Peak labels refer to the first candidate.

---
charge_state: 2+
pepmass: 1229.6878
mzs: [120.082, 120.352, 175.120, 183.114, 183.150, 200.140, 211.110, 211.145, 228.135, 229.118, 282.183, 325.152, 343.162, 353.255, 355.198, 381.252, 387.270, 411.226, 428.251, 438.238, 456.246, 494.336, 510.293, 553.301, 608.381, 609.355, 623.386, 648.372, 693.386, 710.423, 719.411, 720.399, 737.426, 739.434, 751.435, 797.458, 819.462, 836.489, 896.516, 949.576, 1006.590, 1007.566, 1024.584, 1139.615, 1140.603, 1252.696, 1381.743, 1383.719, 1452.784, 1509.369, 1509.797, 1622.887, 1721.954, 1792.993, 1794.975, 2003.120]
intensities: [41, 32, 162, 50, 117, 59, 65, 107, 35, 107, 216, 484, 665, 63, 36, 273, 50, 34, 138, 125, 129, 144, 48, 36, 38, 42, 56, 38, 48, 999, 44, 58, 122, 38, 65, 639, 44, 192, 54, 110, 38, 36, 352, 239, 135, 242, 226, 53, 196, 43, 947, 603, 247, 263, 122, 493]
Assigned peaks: y1 = 175.12, y3 = 387.27, y6 = 710.42, y7 = 797.46, y8 = 896.52, y9 = 1024.58, y10 = 1139.62, y11 = 1252.70, y12 = 1381.74, y13 = 1452.78, y14 = 1509.80, y15 = 1622.89, y16 = 1721.95, y17 = 1792.99, y19 = 2003.12, b2 = 229.12, b3 = 343.16, b4 = 456.25, b5 = 553.30, b7 = 737.43, b8 = 836.49, b9 = 949.58, b10 = 1006.59, y6-NH3 = 693.39, y9-NH3 = 1007.57, b2-H2O = 211.11, b3-H2O = 325.15, b4-H2O = 438.24, b6-H2O = 648.37, b7-H2O = 719.41, b7-NH3 = 720.40, b8-NH3 = 819.46, a4 = 428.25, internal-IP-CO = 183.15, internal-NI-CO = 200.14, internal-IP = 211.15, internal-NI = 228.14, internal-PIA = 282.18, internal-PIAV = 381.25, internal-PIAVL = 494.34
Peptide: EVNIPIAVLGAEIDQVSPPELVR (0.50); or EVNLPIAVLGAEIDQVSPPELVR (0.50)
I/L variants: identical fragment masses.

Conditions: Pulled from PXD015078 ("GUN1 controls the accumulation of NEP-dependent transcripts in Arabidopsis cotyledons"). Sample origin: Arabidopsis thaliana. Digested with trypsin. Tandem mass spectra were obtained on Q Exactive.